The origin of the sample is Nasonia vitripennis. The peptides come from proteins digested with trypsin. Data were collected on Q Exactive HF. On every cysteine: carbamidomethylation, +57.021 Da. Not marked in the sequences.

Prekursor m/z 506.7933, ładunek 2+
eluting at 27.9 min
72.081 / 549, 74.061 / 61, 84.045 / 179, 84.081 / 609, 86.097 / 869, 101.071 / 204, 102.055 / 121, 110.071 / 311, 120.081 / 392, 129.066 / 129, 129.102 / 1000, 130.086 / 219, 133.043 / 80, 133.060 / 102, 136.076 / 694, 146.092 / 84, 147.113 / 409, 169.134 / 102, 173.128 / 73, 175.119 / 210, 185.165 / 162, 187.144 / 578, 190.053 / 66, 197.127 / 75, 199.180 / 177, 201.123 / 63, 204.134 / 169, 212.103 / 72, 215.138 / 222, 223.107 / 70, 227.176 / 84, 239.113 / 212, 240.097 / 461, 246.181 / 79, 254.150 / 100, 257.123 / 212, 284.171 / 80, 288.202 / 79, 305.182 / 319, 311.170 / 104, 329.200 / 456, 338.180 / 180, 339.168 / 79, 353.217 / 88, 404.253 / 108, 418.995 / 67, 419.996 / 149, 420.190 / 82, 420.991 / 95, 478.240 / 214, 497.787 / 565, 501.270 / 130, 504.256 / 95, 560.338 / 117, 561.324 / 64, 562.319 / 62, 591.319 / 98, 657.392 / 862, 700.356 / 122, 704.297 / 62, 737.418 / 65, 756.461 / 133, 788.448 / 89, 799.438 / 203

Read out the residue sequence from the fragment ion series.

With a charge of 2+, the precursor at m/z 506.7933 amounts to 1011.572 Da as a neutral molecule.

The y-ion series, read from the C-terminus, with a start of 19.018 (water plus a proton):
y1 147.113: +128.095 = K
y2 204.134: +57.021 = G
y3 305.182: +101.048 = T
y4 404.253: +99.071 = V
y(n) 560.338: +156.085 = a gap (could be R, or G + V, in either order)
y(n) 657.392: +97.054 = P
y(n) 756.461: +99.069 = V
From the final y ion to the whole peptide (MH+): 256.12 = a gap consistent with Q + Q

So far the sequence reads (256.12 Da)VP(156.085 Da)VTGK, with masses in place of the unread parts.

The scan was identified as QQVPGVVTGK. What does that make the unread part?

QQ accounts for the 256.12 gap (calc. 256.117).
GV accounts for the 156.085 gap (calc. 156.090).
Total: 1011.571 Da calculated, 1011.572 Da from the precursor.

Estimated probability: 99%
Interpreted peaks: y1-H2O 129.102 | y7 657.392 | Imm-K-NH3 84.081 | precursor-H2O^2+ 497.787 | Imm-V 72.081 | b2-NH3 240.097 | y7^2+ 329.200 | y1 147.113 | y3 305.182 | y1-NH3 130.086 | b2-H2O 239.113 | b2 257.123 | a1 101.071 | b3-H2O 338.180 | Imm-Q-NH3 84.045 | y2 204.134 | y8 756.461 | y6 560.338 | y4 404.253 | VPG internal 254.150 | b6-H2O 591.319 | VPGV internal 353.217 | b3-NH3 339.168 | Imm-T 74.061